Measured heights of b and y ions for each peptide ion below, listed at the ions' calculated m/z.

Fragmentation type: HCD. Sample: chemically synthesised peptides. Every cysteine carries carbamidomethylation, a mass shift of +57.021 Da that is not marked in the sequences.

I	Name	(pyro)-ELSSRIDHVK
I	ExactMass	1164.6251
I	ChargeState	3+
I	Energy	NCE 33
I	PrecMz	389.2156
 mass/charge   norm. int.          ion
--------------------------------------
    471.2618          100        y8 2+
    147.1128           67           y1
    246.1812           39           y2
    427.7458           28        y7 2+
    383.2401           22           y3
    225.1234           18           b2
    783.3995           10           b7
    555.2885            9           b5
    498.2671            7           y4
    312.1554            6           b3
    192.1237            4        y3 2+
    611.3511            4           y5
    527.8038            3        y9 2+
    460.7329            2        b8 2+
    510.2671            1        b9 2+
    920.4584            1           b8
$$$$

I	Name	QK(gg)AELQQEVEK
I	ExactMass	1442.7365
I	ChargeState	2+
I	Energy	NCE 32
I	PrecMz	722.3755
 mass/charge   norm. int.          ion
--------------------------------------
   1073.5474          100           y9
    873.4677           52           y7
   1002.5102           48           y8
    760.3835           34           y6
    276.1554           31           y2
    632.3250           29           y5
    147.1128           24           y1
    375.2238           23           y3
    504.2664           22           y4
    371.2037           11           b2
    442.2408            9           b3
    658.3463            8       y10 2+
    812.4261            5           b6
    535.2673            4        b8 2+
    649.3228            4       b10 2+
    684.3675            4           b5
    571.2834            3           b4
   1315.6852            3          y10
$$$$

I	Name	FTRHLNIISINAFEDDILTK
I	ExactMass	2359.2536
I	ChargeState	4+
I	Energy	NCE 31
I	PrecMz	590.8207
 mass/charge   norm. int.          ion
--------------------------------------
    833.4251          100           y7
    655.3674           95           b5
    541.8089           89        b9 2+
    704.3825           64           y6
    589.3555           62           y5
    690.8909           62       b12 2+
    441.7509           61        b7 2+
    498.2929           38        b8 2+
    385.2088           36        b6 2+
    980.4935           34           y8
    248.1605           29           y2
    361.2445           29           y3
    995.5785           21           b8
    882.4944           18           b7
    474.3286           16           y4
    147.1128           13           y1
    598.3510           13       b10 2+
    769.4104           12           b6
    249.1234           11           b2
    490.7504           11        y8 2+
   1082.6106            9           b9
    460.9297            7       b12 3+
   1051.5306            7           y9
   1195.6946            5          b10
    361.5417            4        b9 3+
$$$$

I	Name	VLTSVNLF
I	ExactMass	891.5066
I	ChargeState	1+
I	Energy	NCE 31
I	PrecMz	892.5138
 mass/charge   norm. int.          ion
--------------------------------------
    213.1598          100           b2
    727.4349           49           b7
    314.2074           48           b3
    579.3137           40           y5
    401.2395           35           b4
    614.3508           31           b6
    393.2133           23           y3
    279.1703           20           y2
    500.3079           19           b5
$$$$

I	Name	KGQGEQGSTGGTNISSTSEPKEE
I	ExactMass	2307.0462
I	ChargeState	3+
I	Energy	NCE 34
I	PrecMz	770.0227
 mass/charge   norm. int.          ion
--------------------------------------
    502.2508          100           y4
    993.4371           37           y9
   1202.5397           18          b13
    658.3155           15       b14 2+
    873.4061           15           b9
    906.4051           15           y8
    819.3730           14           y7
    405.1980           13           y3
    628.3049           12           b6
    718.3254           11           y6
    148.0604           10           y1
    772.3584           10           b8
    685.3264            9           b7
    930.4276            9          b10
    987.4490            8          b11
    500.2463            7           b5
   1088.4967            7          b12
    631.2933            6           y5
    314.1823            5           b3
    544.7520            5       b12 2+
    277.1030            4           y2
   1106.5211            4          y10
    371.2037            3           b4
    494.2281            3       b11 2+
    601.7734            3       b13 2+
    701.8315            3       b15 2+
    952.4351            3       b20 2+
    186.1237            2           b2
$$$$

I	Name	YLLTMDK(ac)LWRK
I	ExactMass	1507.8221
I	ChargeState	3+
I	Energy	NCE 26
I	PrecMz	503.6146
 mass/charge   norm. int.          ion
--------------------------------------
    616.8446          100        y9 2+
    560.3026           25        y8 2+
    673.3867           20       y10 2+
    277.1547           11           b2
    509.7787            7        y7 2+
   1018.5502            3           y7
    303.2139            2           y2
    489.2932            2           y3
    602.3773            2           y4
    772.4828            2           y5
    887.5098            2           y6
    386.7451            1        y5 2+
    444.2585            1        y6 2+
   1119.5979            1           y8
$$$$

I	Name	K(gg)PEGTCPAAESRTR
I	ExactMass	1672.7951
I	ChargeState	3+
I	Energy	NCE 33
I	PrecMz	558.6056
 mass/charge   norm. int.          ion
--------------------------------------
    716.3359          100       y13 2+
    667.8095           29       y12 2+
    603.2882           25       y11 2+
    478.2187            7        b8 2+
    340.1979            5           b2
    444.2383            4        y8 2+
    469.2405            4           b3
    260.1535            3        y4 2+
    175.1190            2           y1
    519.2997            2           y4
    524.2537            2        y9 2+
    574.7775            2       y10 2+
    787.3403            2           b6
    887.4694            2           y8
    719.3795            1           y6
$$$$

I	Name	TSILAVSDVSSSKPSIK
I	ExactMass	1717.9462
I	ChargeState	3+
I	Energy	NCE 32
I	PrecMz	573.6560
 mass/charge   norm. int.          ion
--------------------------------------
    652.8564          100       y13 2+
    833.4727           84           y8
    709.3985           83       y14 2+
    567.8037           73       y11 2+
    617.3379           66       y12 2+
   1134.6001           59          y11
    189.0870           47           b2
    444.2816           40           y4
    147.1128           35           y1
    746.4407           27           y7
    302.1711           26           b3
   1047.5681           22          y10
    932.5411           21           y9
    524.2877           16       y10 2+
    765.9405           16       y15 2+
    466.7742           15        y9 2+
    260.1969           11           y2
    417.2400           11        y8 2+
    659.4086           11           y6
   1233.6685           10          y12
    572.3766            8           y5
    415.2551            7           b4
    809.4565            7       y16 2+
   1304.7056            7          y13
    347.2289            3           y3
    373.7240            2        y7 2+
$$$$

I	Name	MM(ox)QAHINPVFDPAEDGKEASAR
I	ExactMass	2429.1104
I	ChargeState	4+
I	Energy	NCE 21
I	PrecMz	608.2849
 mass/charge   norm. int.          ion
--------------------------------------
    696.8231          100       y13 2+
    565.7755           43       y11 2+
    794.8837           43       y15 2+
    421.6860           29        b7 2+
    470.2124           29        b8 2+
    519.7466           29        b9 2+
    530.2582           29       y15 3+
    718.0188           29       y20 3+
    767.0306           14       y21 3+
    842.3647           14           b7
$$$$

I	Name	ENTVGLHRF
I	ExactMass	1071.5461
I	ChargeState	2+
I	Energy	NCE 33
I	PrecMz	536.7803
 mass/charge   norm. int.          ion
--------------------------------------
    629.3518          100           y5
    728.4202           28           y6
    829.4679           22           y7
    459.2463           19           y3
    166.0863           12           y1
    244.0928           12           b2
    322.1874           10           y2
    572.3303            9           y4
    345.1405            8           b3
    364.7137            5        y6 2+
    415.2376            4        y7 2+
    315.1795            3        y5 2+
    454.2408            3        b8 2+
$$$$